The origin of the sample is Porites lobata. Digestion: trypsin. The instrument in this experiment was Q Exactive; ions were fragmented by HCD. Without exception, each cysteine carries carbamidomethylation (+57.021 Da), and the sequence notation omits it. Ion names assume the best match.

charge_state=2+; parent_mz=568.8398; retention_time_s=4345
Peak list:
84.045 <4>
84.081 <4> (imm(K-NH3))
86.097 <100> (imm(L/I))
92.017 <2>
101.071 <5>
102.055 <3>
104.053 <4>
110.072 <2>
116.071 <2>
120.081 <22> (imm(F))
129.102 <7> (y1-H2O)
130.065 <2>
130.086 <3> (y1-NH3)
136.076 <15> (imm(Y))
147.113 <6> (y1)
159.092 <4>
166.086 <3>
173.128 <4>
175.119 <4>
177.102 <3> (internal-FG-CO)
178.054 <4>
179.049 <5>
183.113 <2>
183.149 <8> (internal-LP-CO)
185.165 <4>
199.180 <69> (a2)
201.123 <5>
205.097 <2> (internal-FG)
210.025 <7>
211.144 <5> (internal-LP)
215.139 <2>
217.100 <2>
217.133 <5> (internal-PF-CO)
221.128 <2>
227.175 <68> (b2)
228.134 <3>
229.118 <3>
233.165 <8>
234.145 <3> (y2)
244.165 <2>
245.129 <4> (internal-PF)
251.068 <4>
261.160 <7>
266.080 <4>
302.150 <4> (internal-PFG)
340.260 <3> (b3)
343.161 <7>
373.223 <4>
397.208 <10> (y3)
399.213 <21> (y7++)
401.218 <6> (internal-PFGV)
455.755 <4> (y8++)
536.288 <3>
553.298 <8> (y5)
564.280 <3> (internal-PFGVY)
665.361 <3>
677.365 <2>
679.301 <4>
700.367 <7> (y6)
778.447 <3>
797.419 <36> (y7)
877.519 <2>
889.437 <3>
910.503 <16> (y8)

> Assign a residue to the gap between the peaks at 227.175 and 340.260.
The gap amounts to 113.085; the matching residue is leucine or isoleucine (L/I) at residue mass 113.084.

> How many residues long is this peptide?
Residue count: 10.

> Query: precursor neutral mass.
Evaluating 2 × (m/z − 1.00728) gives 1135.665 Da.

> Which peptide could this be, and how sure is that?
- IILPFGVYSK (99%)

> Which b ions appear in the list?
b2 and b3.